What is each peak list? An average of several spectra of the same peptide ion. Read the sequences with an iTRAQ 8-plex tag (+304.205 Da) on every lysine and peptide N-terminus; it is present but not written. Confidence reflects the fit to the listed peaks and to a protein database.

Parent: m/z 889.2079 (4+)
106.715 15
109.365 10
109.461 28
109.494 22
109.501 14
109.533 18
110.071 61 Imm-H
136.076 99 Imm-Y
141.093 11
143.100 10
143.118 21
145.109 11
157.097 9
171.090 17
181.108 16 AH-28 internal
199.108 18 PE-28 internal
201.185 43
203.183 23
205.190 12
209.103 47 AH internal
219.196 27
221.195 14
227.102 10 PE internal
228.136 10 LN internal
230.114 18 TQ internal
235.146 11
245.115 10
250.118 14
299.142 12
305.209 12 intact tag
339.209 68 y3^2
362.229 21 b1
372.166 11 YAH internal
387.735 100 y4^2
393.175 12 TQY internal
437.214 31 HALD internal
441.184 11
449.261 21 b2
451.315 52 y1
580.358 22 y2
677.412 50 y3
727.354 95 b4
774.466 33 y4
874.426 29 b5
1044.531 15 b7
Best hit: GSYDFLGLNYYVTQYAHALDPSPPEK
Estimated confidence: 90%
Modified residues: only the fixed ones; Residues whose order the peaks leave open: Y3-D4, L6-G7, L8-S22

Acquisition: Taxonomy: Arabidopsis thaliana. Fragmentation type: HCD.